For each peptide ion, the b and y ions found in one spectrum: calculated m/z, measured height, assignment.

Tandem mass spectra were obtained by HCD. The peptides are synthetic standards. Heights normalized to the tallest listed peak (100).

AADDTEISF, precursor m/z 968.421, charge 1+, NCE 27
[143.081,3](b2) [253.118,9](y2) [258.108,7](b3)
[373.135,23](b4) [474.183,29](b5) [495.245,3](y4)
[603.226,100](b6) [716.310,37](b7) [803.342,12](b8)

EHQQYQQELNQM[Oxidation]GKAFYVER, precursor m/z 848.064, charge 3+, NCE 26
[175.119,22](y1) [267.109,100](b2) [395.167,33](b3)
[523.226,22](b4) [566.293,11](y4) [679.830,11](y11++)
[686.289,11](b5) [713.362,22](y5) [736.372,11](y12++)
[784.399,44](y6) [800.893,11](y13++) [864.922,22](y14++)
[928.952,44](y15++) [969.515,22](y8) [1010.483,56](y16++)
[1071.449,11](b8) [1074.513,56](y17++) [1138.542,78](y18++)
[1184.533,11](b9)

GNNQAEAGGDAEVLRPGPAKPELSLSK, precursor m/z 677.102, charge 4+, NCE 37
[147.113,33](y1) [172.072,33](b2) [234.145,46](y2)
[286.115,23](b3) [347.229,15](y3) [387.224,36](y7++)
[434.261,24](y4) [451.271,18](y8++) [498.300,10](y14+++)
[547.345,26](y5) [612.353,14](y12++) [674.372,10](y20+++)
[690.404,25](y13++) [698.051,8](y21+++) [746.946,82](y14++)
[773.440,100](y7) [796.480,79](y15++) [861.001,76](y16++)
[896.520,76](y17++) [954.033,28](y18++) [982.544,47](y19++)
[1011.055,88](y20++) [1046.573,76](y21++) [1111.095,8](y22++)
[1146.613,9](y23++) [1223.699,21](y12)

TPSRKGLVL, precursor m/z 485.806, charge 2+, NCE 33
[132.102,20](y1) [199.108,15](b2) [231.170,35](y2)
[286.140,1](b3) [314.182,2](b6++) [370.724,31](b7++)
[386.756,7](y7++) [420.259,71](b8++) [435.282,100](y8++)
[442.241,6](b4) [529.371,4](y5) [570.336,11](b5)
[627.357,13](b6) [685.472,4](y6) [740.441,56](b7)
[772.504,40](y7) [839.510,16](b8) [869.557,24](y8)

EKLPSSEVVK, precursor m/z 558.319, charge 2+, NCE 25
[147.113,4](y1) [246.181,2](y2) [258.145,14](b2)
[345.250,2](y3) [371.229,51](b3) [373.208,3](y7++)
[429.750,4](y8++) [493.798,6](y9++) [561.324,1](y5)
[648.356,4](y6) [745.409,100](y7) [858.493,32](y8)
[969.525,2](b9)

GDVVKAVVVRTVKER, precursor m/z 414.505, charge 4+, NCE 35
[173.056,7](b2) [175.119,18](y1) [272.124,7](b3)
[304.162,3](y2) [329.542,2](y8+++) [371.193,3](b4)
[394.741,3](y6++) [428.942,11](y11+++) [432.257,3](y3)
[444.275,27](y7++) [461.965,4](y12+++) [493.809,48](y8++)
[494.987,3](y13+++) [499.287,1](b5) [531.325,2](y4)
[533.330,4](y14+++) [543.343,28](y9++) [570.325,12](b6)
[578.862,100](y10++) [632.373,4](y5) [642.909,57](y11++)
[669.393,2](b7) [692.443,13](y12++)

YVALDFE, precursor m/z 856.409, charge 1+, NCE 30
[148.060,6](y1) [263.139,96](b2) [295.129,42](y2)
[334.176,100](b3) [410.156,6](y3) [523.240,4](y4)
[562.287,10](b5) [594.277,2](y5)

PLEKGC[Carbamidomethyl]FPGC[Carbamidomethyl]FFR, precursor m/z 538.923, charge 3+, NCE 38
[175.119,29](y1) [211.144,16](b2) [322.187,6](y2)
[340.187,11](b3) [343.171,5](b6++) [392.184,21](y6++)
[416.705,1](b7++) [465.231,7](b8++) [468.282,3](b4)
[469.256,13](y3) [525.303,4](b5) [629.286,21](y4)
[638.292,5](y10++) [686.308,65](y5) [759.355,1](y12++)
[783.361,100](y6) [832.402,4](b7) [930.429,9](y7)
[1090.460,4](y8) [1147.481,14](y9) [1275.576,1](y10)

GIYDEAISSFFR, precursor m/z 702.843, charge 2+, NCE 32
[171.113,15](b2) [175.119,12](y1) [322.187,7](y2)
[334.176,4](b3) [449.203,5](b4) [469.256,8](y3)
[556.288,24](y4) [578.246,2](b5) [643.320,100](y5)
[649.283,6](b6) [756.404,60](y6) [827.441,60](y7)
[956.484,35](y8) [1071.510,48](y9) [1234.574,27](y10)

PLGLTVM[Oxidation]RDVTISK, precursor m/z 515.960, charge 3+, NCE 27
[147.113,6](y1) [211.144,15](b2) [234.145,12](y2)
[268.166,4](b3) [448.277,3](y4) [547.345,4](y5)
[549.802,3](b10++) [583.316,8](y10++) [600.326,4](b11++)
[639.858,4](y11++) [668.369,100](y12++) [724.911,42](y13++)

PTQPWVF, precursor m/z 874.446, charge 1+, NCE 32
[166.086,5](y1) [199.108,10](b2) [265.155,8](y2)
[327.166,89](b3) [424.219,26](b4) [451.234,14](y3)
[548.287,100](y4) [610.298,40](b5) [709.367,29](b6)

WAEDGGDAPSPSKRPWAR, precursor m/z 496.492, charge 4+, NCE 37
[175.119,19](y1) [258.124,7](b2) [333.195,5](y8+++)
[343.198,3](y5++) [387.166,3](b3) [394.556,4](y10+++)
[407.246,3](y6++) [450.762,7](y7++) [499.288,60](y8++)
[502.193,2](b4) [529.288,12](y4) [542.804,45](y9++)
[591.331,100](y10++) [616.236,2](b6) [626.849,30](y11++)
[684.363,5](y12++) [712.873,3](y13++) [731.263,7](b7)
[741.384,6](y14++) [798.898,6](y15++)